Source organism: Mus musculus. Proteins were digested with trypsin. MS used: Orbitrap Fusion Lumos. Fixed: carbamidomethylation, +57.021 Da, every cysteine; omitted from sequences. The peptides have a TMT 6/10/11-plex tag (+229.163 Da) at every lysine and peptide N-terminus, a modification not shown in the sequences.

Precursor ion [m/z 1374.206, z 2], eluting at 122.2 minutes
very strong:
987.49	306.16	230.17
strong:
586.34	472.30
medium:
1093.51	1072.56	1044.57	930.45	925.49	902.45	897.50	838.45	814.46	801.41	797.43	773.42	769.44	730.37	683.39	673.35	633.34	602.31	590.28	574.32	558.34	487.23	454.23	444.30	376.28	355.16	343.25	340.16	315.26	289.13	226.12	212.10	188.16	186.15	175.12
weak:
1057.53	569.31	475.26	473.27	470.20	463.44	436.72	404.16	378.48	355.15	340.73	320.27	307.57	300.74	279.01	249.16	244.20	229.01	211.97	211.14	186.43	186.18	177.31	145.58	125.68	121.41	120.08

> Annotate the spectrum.
120.08	imm F
175.12	y1
211.14	internal-PL
212.10	internal-NP
226.12	internal-PQ
230.17	whole tag
289.13	y2-NH3
306.16	y2
315.26	a1
340.16	internal-PNQ
343.25	b1
355.16	internal-PQE
404.16	y3-NH3
444.30	a2
454.23	internal-PQEV
472.30	b2
475.26	internal-PLYT
487.23	internal-PNQF
558.34	a3
569.31	b3-NH3
586.34	b3
590.28	internal-PLYTD
633.34	y5
683.39	b4
769.44	a5
797.43	b5
897.50	a6
925.49	b6
987.49	y8
1044.57	a7
1072.56	b7

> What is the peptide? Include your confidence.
{"IENPNQFVPLYTDPQEVLDMR": 0.99}
Further peaks fit a co-eluting peptide: WGEAGAEYVVESTGVFTTMEK [z=2] - y1 376.28, b2 473.27, b3 602.31, b4 673.35, b5 730.37, b6 801.41, y5 838.45, b7 930.45, b8 1093.51